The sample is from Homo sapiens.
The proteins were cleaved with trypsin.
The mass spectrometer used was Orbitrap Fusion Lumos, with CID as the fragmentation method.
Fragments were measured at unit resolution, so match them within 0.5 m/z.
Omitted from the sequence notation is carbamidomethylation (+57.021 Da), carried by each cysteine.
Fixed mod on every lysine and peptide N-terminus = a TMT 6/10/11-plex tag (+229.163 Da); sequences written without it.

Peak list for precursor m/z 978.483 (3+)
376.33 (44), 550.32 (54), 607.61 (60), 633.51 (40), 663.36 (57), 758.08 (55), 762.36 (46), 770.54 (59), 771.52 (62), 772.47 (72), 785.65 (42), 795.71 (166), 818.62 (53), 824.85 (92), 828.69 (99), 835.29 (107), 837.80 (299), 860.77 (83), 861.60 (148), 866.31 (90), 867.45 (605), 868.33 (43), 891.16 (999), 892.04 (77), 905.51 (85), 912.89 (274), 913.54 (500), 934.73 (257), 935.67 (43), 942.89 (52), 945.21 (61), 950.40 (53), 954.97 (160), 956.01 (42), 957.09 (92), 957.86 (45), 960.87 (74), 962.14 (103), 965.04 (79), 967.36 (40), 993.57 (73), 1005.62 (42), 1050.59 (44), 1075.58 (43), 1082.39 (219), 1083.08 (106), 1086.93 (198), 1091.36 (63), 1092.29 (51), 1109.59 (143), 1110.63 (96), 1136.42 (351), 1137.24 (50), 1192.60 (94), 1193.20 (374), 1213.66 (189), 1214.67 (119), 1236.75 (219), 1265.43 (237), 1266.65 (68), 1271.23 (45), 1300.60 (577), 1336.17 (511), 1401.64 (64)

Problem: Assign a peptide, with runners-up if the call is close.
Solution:
* QFCQTVGYPCVVRPSYVLSGAAMN (prob. 99%)

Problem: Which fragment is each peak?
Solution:
* 550.32 = y6
* 663.36 = y7 +L
* 762.36 = y8 +V
* 1109.59 = y11 +PSY
* 633.51 = y12^2+ +R
* 860.77 = y16^2+
* 993.57 = b6
* 1050.59 = b7 +G
* 1213.66 = b8 +Y
* 835.29 = b12^2+
* 912.89 = b13^2+ +R
* 1086.93 = b16^2+ +PSY
* 1136.42 = b17^2+ +V
* 1192.60 = b18^2+ +L
* 1300.60 = b21^2+ +SGA
* 1336.17 = b22^2+ +A
* 1110.63 = y11 13C
* 1214.67 = b8 13C

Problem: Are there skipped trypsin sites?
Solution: None present.